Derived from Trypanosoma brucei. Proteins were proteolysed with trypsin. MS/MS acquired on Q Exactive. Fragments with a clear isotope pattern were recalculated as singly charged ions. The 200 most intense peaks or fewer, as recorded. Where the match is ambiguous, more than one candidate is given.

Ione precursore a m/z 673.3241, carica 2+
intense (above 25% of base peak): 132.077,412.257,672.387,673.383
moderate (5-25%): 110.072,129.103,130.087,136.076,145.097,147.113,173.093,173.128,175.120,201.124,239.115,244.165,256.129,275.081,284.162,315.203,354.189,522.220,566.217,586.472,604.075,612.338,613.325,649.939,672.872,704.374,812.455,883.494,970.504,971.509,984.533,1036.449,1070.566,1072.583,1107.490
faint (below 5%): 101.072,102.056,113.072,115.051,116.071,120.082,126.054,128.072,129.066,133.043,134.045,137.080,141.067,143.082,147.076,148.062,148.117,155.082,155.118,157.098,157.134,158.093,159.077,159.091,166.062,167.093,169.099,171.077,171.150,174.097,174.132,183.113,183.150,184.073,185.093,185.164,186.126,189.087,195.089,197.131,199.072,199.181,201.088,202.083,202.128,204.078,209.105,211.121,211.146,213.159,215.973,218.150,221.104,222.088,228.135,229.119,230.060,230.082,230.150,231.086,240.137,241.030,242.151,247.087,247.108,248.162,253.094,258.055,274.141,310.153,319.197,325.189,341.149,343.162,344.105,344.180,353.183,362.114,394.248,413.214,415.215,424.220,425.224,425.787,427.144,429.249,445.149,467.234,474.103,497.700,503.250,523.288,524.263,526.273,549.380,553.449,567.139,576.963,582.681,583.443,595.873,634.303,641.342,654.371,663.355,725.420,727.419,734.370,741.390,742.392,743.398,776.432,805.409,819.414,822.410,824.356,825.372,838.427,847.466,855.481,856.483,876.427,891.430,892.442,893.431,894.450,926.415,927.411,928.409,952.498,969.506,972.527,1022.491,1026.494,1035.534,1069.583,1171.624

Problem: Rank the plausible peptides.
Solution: NC[Carbamidomethyl]STASLAEPPAK, high

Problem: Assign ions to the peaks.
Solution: 412.257: y4; 275.081: b2; 812.455: y8; 129.103: y1-H2O; 147.113: y1; 883.494: y9; 984.533: y10; 201.124: y2-NH3; 612.338: y6; 315.203: y3; 130.087: y1-NH3; 258.055: b2-NH3; 133.043: Imm-C(cam); 247.087: a2; 725.420: y7; 523.288: y5-H2O; 394.248: y4-H2O; 445.149: b4-H2O; 102.056: Imm-E; 362.114: b3; 218.150: y2; 344.105: b3-H2O; 134.045: Imm-C(cam) iso1; 202.128: y2-NH3 iso1; 148.117: y1 iso1

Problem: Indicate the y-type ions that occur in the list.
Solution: y1, y2, y3, y4, y6, y7, y8, y9 and y10.

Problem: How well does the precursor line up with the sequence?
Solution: The mass error is -0.5 ppm, as the calculated m/z is 673.3245.

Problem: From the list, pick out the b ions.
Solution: b2 and b3.